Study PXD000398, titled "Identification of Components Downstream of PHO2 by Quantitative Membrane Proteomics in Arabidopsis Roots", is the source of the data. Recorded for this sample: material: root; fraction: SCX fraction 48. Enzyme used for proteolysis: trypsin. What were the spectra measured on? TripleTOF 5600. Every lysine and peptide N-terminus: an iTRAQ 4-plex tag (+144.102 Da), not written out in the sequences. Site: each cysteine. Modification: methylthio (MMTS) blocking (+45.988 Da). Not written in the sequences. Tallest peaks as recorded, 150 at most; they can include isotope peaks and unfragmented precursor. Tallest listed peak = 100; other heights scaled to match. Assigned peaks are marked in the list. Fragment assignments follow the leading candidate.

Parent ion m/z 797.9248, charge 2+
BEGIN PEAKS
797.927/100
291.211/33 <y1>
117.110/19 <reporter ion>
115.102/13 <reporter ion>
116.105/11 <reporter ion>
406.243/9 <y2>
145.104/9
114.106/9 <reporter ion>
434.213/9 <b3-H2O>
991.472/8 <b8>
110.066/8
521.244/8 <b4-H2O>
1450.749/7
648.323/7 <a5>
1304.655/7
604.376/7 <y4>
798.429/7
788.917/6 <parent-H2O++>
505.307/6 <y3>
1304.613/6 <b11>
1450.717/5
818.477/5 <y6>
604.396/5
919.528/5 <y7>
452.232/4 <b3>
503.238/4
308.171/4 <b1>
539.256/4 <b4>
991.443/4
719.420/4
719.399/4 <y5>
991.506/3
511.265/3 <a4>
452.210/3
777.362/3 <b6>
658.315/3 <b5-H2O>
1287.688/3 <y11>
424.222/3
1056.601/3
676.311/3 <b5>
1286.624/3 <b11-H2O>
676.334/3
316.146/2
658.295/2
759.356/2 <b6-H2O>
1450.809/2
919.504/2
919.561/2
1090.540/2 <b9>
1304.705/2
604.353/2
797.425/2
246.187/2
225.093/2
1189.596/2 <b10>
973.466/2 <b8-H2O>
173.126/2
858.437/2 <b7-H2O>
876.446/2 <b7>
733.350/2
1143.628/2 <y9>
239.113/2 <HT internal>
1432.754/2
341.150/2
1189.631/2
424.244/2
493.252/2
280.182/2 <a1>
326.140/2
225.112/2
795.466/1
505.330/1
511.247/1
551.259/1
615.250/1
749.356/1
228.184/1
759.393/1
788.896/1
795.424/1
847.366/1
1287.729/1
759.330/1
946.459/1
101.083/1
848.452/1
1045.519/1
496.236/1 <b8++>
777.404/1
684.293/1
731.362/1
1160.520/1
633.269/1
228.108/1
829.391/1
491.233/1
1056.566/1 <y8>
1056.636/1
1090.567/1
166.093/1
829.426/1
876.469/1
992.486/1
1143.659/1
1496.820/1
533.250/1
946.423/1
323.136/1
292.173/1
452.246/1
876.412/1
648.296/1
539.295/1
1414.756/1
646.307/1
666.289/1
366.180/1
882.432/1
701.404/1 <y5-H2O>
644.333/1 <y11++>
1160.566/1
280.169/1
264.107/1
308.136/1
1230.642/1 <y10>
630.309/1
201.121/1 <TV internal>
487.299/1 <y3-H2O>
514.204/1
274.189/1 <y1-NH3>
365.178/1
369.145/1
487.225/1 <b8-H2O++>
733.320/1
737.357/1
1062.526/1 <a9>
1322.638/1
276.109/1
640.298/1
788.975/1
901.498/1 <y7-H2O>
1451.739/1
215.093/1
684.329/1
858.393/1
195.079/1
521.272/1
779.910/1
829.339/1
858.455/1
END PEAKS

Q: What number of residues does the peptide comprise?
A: It contains 12 residues.

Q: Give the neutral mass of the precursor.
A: Result 1593.835 Da; calc: (m/z − 1.00728) × 2.

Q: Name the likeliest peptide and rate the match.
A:
- YGSSHTVDVVDK (confident, 99%)